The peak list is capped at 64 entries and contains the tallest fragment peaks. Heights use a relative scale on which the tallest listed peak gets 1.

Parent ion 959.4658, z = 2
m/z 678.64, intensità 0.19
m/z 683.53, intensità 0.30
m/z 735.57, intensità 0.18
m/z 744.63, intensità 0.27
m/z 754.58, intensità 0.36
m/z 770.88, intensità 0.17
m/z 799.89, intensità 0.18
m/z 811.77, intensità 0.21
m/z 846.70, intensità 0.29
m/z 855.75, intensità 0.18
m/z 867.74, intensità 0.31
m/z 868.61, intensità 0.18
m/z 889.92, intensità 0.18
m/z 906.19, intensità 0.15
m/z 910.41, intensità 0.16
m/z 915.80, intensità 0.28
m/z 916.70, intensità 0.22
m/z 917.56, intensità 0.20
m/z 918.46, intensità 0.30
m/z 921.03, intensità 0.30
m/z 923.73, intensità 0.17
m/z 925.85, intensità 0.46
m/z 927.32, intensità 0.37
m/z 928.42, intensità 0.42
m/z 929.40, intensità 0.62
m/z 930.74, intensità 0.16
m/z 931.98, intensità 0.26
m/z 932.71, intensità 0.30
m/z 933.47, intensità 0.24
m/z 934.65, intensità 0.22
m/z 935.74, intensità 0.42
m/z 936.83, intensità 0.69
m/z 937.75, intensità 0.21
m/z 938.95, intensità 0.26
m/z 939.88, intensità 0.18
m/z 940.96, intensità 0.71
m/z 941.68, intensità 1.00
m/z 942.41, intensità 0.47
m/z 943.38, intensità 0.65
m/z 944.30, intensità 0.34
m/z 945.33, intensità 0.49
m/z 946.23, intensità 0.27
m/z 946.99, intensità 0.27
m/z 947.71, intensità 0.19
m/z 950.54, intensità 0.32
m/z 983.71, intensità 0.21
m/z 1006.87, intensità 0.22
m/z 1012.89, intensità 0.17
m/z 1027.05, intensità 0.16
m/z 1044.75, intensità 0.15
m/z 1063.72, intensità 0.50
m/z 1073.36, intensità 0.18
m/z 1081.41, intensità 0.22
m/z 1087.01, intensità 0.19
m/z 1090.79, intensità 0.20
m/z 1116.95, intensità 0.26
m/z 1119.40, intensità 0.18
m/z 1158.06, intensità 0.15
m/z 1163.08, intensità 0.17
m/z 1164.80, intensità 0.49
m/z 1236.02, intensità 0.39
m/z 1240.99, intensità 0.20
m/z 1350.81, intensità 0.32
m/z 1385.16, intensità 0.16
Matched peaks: 678.64 y6, 683.53 b6, 744.63 y15 2+, 754.58 b7, 855.75 b8, 867.74 y17 2+, 935.74 y9, 950.54 precursor-H2O 2+, 983.71 b10, 1006.87 y10, 1063.72 y11, 1164.80 y12, 1236.02 y13, 1350.81 y14
Possible identities:
  ALMDHDATGASGLSTETIK (confidence 99%)
Modifications: none
Chemical formula: C79H132N22O31S
Calculated monoisotopic mass: 1916.9150 Da
Mass error: +1.1 ppm
Protein's organism: Selaginella moellendorffii
Precursor neutral mass: 1916.917 Da
Order not fixed by the main ion series: A1-L2, M3-D4, S11-L13, S14-K19

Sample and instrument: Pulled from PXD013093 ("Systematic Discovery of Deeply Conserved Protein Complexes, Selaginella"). The origin of the sample is Selaginella moellendorffii. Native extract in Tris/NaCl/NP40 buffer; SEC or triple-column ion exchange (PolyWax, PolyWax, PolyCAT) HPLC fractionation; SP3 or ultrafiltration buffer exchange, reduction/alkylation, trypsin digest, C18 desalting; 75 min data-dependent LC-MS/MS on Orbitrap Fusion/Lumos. The sample was digested using trypsin. Instrument used: Orbitrap Fusion Lumos. MS2 resolution: low (0.5 m/z tolerance).